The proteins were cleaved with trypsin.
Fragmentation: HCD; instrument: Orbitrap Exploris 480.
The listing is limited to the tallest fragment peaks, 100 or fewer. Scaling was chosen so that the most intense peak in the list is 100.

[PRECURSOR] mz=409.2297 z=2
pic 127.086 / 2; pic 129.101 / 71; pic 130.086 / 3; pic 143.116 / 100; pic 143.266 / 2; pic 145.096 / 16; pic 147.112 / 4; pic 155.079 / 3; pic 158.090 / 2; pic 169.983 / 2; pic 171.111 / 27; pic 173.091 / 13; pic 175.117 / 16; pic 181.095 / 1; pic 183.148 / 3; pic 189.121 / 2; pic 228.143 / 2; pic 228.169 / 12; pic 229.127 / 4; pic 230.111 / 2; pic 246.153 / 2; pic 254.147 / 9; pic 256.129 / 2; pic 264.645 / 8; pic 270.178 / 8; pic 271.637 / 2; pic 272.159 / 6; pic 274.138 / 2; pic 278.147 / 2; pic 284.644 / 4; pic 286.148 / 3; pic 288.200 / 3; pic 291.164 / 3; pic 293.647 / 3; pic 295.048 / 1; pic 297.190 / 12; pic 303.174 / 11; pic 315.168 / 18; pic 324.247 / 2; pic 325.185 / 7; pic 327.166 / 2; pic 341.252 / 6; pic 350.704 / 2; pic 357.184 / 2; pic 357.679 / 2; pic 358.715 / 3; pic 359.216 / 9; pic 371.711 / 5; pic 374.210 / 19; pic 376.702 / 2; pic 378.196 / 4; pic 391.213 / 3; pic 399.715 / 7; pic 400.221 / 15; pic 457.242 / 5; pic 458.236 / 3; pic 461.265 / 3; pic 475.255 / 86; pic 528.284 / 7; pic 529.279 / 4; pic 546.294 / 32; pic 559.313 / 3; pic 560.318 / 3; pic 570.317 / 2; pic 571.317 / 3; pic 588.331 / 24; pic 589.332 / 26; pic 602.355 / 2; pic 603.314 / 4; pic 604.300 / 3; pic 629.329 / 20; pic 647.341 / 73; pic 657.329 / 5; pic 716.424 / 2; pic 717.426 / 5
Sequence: GITATAGAR, almost certain, 99%
PTMs: none | Calculated monoisotopic mass: 816.4454 Da | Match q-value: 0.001
Interpreted peaks:
143.116,a2
475.255,y5
647.341,y7
546.294,y6
171.111,b2
629.329,y7-H2O
374.210,y4
315.168,y7-H2O++
145.096,internal TA-CO
175.117,y1
400.221,precursor-H2O++
173.091,internal TA
303.174,y3
254.147,b3-H2O
264.645,y6-H2O++
325.185,b4-H2O
528.284,y6-H2O
272.159,b3
457.242,y5-H2O
371.711,y8-H2O++
229.127,y2-NH3
155.079,internal TA-H2O
286.148,y3-NH3
158.090,y1-NH3
230.111,internal TAG
357.184,y4-NH3
246.153,y2
228.143,y2-H2O
274.138,internal TAT
256.129,internal TAT-H2O